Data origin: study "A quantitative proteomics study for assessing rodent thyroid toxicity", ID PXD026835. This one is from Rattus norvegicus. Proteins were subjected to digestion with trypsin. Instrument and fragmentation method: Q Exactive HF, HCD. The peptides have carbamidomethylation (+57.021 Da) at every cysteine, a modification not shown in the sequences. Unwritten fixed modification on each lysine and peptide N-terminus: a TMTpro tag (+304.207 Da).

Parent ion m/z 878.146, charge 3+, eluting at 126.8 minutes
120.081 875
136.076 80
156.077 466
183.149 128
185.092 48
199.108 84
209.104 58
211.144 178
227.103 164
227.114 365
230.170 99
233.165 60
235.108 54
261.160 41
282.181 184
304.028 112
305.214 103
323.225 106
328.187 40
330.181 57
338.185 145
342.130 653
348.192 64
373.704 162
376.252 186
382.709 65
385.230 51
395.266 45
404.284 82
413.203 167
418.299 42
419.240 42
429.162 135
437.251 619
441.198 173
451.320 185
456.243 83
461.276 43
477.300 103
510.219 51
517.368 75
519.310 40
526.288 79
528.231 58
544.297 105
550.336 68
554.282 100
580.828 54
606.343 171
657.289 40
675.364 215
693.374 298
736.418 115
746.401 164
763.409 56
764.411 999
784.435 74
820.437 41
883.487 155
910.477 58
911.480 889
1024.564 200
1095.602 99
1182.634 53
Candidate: ATESAFIASPEDVLISFLPLAH
How sure: 0.99
Mods: only the fixed ones | Formula: C116[13C]7H191N25[15N]2O36 | Monoisotopic mass: 2631.4121 Da | Intensity explained: 81% | Backbone bonds with an ion: 14 of 21 | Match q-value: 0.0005 | Observed mass: 2631.416 Da
Annotated peaks: 120.081 immonium F, 156.077 y_1, 183.149 LP-CO internal, 185.092 SP internal, 199.108 PE-CO internal, 209.104 y_2-H2O, 211.144 LP internal, 227.103 PE internal, 227.114 y_2, 233.165 FI-CO internal, 235.108 SF internal, 261.160 FI internal, 282.181 PLA internal, 305.214 tag ion, 328.187 DVL internal, 330.181 ISF-H2O internal, 342.130 PED internal, 348.192 ISF internal, 376.252 b_1, 395.266 LPLA internal, 419.240 y_4-H2O, 429.162 SPED internal, 437.251 y_4, 441.198 PEDV internal, 461.276 LISF internal, 477.300 b_2, 550.336 y_5, 554.282 PEDVL internal, 606.343 b_3, 675.364 b_4-H2O, 693.374 b_4, 736.418 a_5, 746.401 b_5-H2O, 764.411 b_5, 784.435 y_7, 883.487 a_6, 911.480 b_6, 1024.564 b_7, 1095.602 b_8, 1182.634 b_9